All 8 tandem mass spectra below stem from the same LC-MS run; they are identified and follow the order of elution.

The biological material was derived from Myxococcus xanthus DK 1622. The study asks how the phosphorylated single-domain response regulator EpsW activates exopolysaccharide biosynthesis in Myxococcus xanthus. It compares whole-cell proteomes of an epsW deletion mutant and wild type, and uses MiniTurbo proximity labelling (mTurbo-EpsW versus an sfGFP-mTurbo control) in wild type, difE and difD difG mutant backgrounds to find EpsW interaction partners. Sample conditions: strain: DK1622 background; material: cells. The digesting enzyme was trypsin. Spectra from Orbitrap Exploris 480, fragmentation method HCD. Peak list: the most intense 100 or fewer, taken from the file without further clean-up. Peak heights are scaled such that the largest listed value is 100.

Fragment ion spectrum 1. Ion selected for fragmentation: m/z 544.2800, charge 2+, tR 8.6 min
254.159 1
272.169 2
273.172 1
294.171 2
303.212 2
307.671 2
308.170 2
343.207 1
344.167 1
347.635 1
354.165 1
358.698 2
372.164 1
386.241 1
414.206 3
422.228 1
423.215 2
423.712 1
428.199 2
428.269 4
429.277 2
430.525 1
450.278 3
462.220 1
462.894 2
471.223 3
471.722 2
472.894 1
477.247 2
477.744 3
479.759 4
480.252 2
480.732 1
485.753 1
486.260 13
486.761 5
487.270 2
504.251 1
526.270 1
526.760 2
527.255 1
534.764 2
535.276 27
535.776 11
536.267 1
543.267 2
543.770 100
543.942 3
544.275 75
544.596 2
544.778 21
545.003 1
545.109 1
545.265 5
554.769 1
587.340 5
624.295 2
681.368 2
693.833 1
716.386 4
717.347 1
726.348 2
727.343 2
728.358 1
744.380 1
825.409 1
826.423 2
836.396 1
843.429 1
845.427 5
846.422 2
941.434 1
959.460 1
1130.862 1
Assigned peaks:
303.212: y2 +RK
450.278: y3 +F
587.340: y4 +H
294.171: y4^2
716.386: y5 +E
358.698: y5^2
845.427: y6 +E
423.215: y6^2
479.759: y7^2 +L
941.434: b7
471.223: b7^2
414.206: y6-H2O^2
354.165: b3-H2O
462.220: b7-H2O^2
535.276: precursor-H2O^2
544.275: precursor^2
471.722: b7^2 13C
535.776: precursor-H2O^2 13C
544.778: precursor^2 13C
Candidate: ELEEHFRK
ID confidence: confident
Other contenders: none
Molecular formula: C48H74N14O15; Matched intensity: 46%; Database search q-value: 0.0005; Order taken from the database: none

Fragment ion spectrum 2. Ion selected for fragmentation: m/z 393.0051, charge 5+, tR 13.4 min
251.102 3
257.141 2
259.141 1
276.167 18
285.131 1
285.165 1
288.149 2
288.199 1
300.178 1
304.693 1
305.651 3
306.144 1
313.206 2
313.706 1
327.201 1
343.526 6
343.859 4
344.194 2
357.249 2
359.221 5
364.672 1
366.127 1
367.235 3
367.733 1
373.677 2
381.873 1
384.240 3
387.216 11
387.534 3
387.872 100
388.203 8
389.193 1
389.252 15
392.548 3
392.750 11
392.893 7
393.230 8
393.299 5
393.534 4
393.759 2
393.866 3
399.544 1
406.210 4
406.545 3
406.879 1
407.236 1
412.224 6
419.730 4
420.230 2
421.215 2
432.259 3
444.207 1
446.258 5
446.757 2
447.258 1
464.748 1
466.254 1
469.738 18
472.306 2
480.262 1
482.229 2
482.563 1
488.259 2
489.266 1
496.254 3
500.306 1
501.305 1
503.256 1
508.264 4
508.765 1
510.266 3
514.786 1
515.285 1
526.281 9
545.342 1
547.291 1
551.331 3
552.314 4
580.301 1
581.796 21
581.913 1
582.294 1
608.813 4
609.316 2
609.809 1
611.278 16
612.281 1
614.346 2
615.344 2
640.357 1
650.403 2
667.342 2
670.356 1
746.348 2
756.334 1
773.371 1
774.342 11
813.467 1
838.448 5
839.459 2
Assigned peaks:
432.259: y4
285.165: y5^2 +H
670.356: y6 +T
838.448: y8 +PA
419.730: y8^2
488.259: y9^2 +H
580.301: y11^2 +PS
608.813: y12^2 +G
406.210: y12^3
288.149: b2 +RM
387.216: b3 +V
500.306: b4 +I
614.346: b5 +N
359.221: a3
472.306: a4
406.545: y12^3 13C
406.879: y12^3 13C2
420.230: y8^2 13C
609.316: y12^2 13C
615.344: b5 13C
Candidate: RMVINMGPSHPATHGTVR
ID confidence: probable
Other contenders: none
Molecular formula: C82H137N29O23S2; Matched intensity: 13%; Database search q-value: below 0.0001; Order taken from the database: R1-M2, P8-S9, P11-A12, G15-R18

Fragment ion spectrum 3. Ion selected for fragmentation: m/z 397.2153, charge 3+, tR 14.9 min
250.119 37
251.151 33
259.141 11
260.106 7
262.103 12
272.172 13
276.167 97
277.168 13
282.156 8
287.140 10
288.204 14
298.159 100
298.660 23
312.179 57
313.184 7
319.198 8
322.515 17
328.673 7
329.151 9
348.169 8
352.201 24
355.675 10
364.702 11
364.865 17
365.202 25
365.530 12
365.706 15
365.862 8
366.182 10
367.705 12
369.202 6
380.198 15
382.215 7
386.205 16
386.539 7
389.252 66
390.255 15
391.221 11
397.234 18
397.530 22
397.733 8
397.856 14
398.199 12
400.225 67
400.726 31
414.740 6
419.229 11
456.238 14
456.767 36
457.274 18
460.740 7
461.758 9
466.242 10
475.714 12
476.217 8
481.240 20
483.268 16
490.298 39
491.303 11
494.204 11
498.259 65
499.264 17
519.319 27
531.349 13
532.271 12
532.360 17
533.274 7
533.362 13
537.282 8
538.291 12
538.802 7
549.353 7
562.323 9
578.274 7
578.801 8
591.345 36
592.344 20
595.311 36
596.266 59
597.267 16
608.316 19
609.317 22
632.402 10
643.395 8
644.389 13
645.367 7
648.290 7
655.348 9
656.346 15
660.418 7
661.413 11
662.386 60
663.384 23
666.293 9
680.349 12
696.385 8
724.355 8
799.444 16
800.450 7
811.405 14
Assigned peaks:
276.167: y2 +TR
389.252: y3 +L
490.298: y4 +T
591.345: y5 +T
662.386: y6 +A
799.444: y7 +H
400.225: y7^2
456.767: y8^2 +L
538.291: y9^2 +Y
259.141: y2-NH3
645.367: y6-NH3
391.221: y7-H2O^2
260.106: b2-H2O
250.119: a2
277.168: y2 13C
390.255: y3 13C
400.726: y7^2 13C
491.303: y4 13C
592.344: y5 13C
663.384: y6 13C
800.450: y7 13C
Candidate: NYLHATTLTR
ID confidence: confident
Other contenders: none
Molecular formula: C52H84N16O16; Matched intensity: 33%; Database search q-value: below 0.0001; Order taken from the database: T9-R10

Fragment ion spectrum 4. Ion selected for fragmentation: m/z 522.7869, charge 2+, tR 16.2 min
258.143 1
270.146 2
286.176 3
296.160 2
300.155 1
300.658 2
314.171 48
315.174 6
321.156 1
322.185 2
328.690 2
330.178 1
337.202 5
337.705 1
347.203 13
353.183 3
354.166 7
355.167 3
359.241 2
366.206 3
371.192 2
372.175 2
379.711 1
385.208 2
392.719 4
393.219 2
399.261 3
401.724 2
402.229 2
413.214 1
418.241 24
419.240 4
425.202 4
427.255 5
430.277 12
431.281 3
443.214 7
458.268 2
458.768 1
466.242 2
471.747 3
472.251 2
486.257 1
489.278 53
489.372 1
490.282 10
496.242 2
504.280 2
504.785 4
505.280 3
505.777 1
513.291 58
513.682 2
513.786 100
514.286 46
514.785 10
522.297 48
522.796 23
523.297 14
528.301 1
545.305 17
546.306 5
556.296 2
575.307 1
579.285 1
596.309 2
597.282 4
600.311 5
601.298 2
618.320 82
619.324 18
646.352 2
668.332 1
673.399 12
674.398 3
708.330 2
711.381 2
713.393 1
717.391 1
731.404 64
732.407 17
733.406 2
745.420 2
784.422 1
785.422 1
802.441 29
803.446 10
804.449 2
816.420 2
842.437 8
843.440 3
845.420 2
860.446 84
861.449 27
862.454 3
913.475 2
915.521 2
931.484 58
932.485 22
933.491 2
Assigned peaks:
347.203: y3 +TAR
418.241: y4 +A
489.278: y5 +A
618.320: y6 +E
731.404: y7 +L
366.206: y7^2
860.446: y8 +E
931.484: y9 +A
466.242: y9^2
314.171: b3 +IAE
427.255: b4 +L
556.296: b5 +E
330.178: y3-NH3
600.311: y6-H2O
601.298: y6-NH3
300.658: y6-H2O^2
713.393: y7-H2O
842.437: y8-H2O
913.475: y9-H2O
296.160: b3-H2O
286.176: a3
399.261: a4
528.301: a5
513.786: precursor-H2O^2
354.166: internal ELE-H2O
372.175: internal ELE
385.208: internal LEAA
443.214: internal AELE
315.174: b3 13C
355.167: internal ELE-H2O 13C
419.240: y4 13C
490.282: y5 13C
514.286: precursor-H2O^2 13C
514.785: precursor-H2O^2 13C2
619.324: y6 13C
732.407: y7 13C
733.406: y7 13C2
843.440: y8-H2O 13C
861.449: y8 13C
862.454: y8 13C2
932.485: y9 13C
933.491: y9 13C2
Candidate: IAELEAATAR
ID confidence: confident
Other contenders: none
Molecular formula: C44H77N13O16; Matched intensity: 70%; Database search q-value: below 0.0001; Order taken from the database: T8-R10

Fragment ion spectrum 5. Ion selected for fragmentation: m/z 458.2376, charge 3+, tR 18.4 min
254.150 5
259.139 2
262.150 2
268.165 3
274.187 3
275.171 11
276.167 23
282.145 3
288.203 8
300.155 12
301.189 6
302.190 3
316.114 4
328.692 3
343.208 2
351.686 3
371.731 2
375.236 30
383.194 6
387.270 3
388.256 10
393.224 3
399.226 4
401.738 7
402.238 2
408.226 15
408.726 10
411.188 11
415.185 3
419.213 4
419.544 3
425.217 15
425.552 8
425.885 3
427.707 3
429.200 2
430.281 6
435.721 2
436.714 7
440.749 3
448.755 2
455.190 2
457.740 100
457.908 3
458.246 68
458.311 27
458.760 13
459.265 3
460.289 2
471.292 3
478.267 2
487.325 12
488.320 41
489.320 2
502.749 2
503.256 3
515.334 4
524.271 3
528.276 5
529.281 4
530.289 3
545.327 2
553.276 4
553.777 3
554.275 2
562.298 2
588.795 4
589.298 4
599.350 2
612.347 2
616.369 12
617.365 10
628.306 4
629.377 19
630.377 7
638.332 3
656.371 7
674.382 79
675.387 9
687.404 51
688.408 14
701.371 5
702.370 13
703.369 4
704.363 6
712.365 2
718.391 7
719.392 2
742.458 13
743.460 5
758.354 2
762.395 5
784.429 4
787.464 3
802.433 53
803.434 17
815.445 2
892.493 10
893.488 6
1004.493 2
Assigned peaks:
528.276: y4
762.395: y6 +PH
1004.493: y9 +GAN
502.749: y9^2
553.276: y10^2 +T
588.795: y11^2 +A
425.217: y12^3 +P
268.165: b3 +VPA
628.306: y12-H2O^2
408.226: b5-H2O
425.552: y12^3 13C
425.885: y12^3 13C2
553.777: y10^2 13C
554.275: y10^2 13C2
589.298: y11^2 13C
Candidate: VPATGANPHSFFK
ID confidence: probable
Other contenders: none
Molecular formula: C64H93N17O17; Matched intensity: 8%; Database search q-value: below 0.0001; Order taken from the database: G5-N7, P8-H9, S10-K13
Apparently also in the isolation window: LDAEVLGAK (2+), giving y3 275.171, b3 300.155, y4 388.256, b4 429.200, y5 487.325, y6 616.369, y7 687.404, y8 802.433

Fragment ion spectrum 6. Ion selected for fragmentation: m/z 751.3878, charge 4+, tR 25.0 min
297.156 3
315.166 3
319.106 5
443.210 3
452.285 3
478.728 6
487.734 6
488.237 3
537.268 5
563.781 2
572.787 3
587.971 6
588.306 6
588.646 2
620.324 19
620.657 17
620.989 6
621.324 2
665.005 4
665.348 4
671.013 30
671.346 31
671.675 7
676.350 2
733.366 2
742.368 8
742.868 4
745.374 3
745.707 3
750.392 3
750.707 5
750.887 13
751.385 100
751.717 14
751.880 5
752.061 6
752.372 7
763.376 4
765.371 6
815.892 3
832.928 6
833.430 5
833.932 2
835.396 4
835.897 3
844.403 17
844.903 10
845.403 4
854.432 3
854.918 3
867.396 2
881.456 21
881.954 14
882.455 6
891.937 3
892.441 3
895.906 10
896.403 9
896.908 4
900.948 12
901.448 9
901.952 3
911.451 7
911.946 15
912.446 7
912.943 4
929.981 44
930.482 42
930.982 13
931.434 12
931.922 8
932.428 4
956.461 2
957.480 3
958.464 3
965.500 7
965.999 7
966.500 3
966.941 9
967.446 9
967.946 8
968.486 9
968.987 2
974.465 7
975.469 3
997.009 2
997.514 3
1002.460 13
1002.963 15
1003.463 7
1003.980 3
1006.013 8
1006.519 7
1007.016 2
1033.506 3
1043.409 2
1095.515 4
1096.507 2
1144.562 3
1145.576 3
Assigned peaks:
832.928: y15^2
881.456: y16^2 +P
587.971: y16^3
929.981: y17^2 +P
620.324: y17^3
965.500: y18^2 +A
974.465: b10
487.734: b10^2
537.268: b11^2 +V
1144.562: b12 +A
572.787: b12^2
443.210: b9-H2O^2
478.728: b10-H2O^2
563.781: b12-H2O^2
751.385: precursor^4
315.166: internal GSAV
488.237: b10^2 13C
588.306: y16^3 13C
620.657: y17^3 13C
620.989: y17^3 13C2
621.324: y17^3 13C3
833.430: y15^2 13C
833.932: y15^2 13C2
881.954: y16^2 13C
882.455: y16^2 13C2
930.482: y17^2 13C
930.982: y17^2 13C2
965.999: y18^2 13C
966.500: y18^2 13C2
975.469: b10 13C
Candidate: MEKTPATGSAVAPPPVEYGTDSITKLEGR
ID confidence: probable
Other contenders: none
Molecular formula: C130H212N34O45S; Matched intensity: 45%; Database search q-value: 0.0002; Order taken from the database: M1-A10, P15-R29

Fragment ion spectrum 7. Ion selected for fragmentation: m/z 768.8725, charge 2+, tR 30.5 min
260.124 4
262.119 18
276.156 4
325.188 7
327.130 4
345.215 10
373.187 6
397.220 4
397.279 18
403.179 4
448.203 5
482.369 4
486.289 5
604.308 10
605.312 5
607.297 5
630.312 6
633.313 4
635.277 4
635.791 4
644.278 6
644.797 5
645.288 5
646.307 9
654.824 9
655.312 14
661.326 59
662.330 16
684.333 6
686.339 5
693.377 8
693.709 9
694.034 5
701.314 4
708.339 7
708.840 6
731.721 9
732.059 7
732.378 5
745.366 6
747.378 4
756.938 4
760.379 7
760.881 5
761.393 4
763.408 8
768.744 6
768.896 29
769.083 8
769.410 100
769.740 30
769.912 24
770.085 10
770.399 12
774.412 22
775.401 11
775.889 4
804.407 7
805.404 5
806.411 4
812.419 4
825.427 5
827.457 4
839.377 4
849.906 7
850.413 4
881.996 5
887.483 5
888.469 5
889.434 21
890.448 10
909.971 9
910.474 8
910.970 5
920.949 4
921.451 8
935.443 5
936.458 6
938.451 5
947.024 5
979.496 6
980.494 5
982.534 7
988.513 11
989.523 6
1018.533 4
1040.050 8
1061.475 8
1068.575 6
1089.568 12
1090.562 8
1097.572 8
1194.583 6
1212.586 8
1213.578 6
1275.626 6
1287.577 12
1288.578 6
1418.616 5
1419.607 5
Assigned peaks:
345.215: y3 +TPK
889.434: y8
988.513: y9 +V
1089.568: y10 +T
1275.626: y11 +W
262.119: b2 +FN
448.203: b3 +W
935.443: b8
686.339: y6-NH3
630.312: b5-H2O
760.379: precursor-NH3^2
760.881: precursor-NH3^2 13C
989.523: y9 13C
1090.562: y10 13C
Candidate: FNWTVGETAWTPK
ID confidence: probable
Other contenders: none
Molecular formula: C73H101N17O20; Matched intensity: 14%; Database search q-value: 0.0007; Order taken from the database: F1-N2, G6-T8, A9-W10, T11-K13

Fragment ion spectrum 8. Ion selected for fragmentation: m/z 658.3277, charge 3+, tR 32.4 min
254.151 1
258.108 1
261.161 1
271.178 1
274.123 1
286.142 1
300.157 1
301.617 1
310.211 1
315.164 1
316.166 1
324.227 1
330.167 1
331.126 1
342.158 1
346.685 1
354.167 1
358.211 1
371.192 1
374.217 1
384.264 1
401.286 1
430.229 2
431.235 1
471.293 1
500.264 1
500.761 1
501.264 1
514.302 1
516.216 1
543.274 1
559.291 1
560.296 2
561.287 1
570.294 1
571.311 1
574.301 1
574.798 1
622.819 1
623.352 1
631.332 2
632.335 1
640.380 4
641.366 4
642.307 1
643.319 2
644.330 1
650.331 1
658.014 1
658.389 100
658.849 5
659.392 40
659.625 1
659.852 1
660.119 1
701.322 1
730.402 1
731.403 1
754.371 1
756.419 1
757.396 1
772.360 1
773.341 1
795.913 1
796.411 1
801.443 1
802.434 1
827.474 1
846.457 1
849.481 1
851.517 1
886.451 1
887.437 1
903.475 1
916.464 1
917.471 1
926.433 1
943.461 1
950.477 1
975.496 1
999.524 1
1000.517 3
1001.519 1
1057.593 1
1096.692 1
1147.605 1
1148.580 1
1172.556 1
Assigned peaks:
374.217: y3 +QAR
560.296: y4 +W
631.332: y5 +A
316.166: y5^2
730.402: y6 +V
801.443: y7 +A
916.464: y8 +D
331.126: b4
701.322: b8
772.360: b9 +A
1172.556: b13
543.274: y4-NH3
926.433: b11-H2O
258.108: internal EGA
286.142: internal GDL
300.157: internal LEG
330.167: internal TLD
371.192: internal LEGA
632.335: y5 13C
731.403: y6 13C
917.471: y8 13C
Candidate: ASGDLEGAAATLDAVAWQAR
ID confidence: probable
Other contenders: none
Molecular formula: C84H133N25O30; Matched intensity: 7%; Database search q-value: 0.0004; Order taken from the database: A1-D4, L5-A8, A10-L12, Q18-R20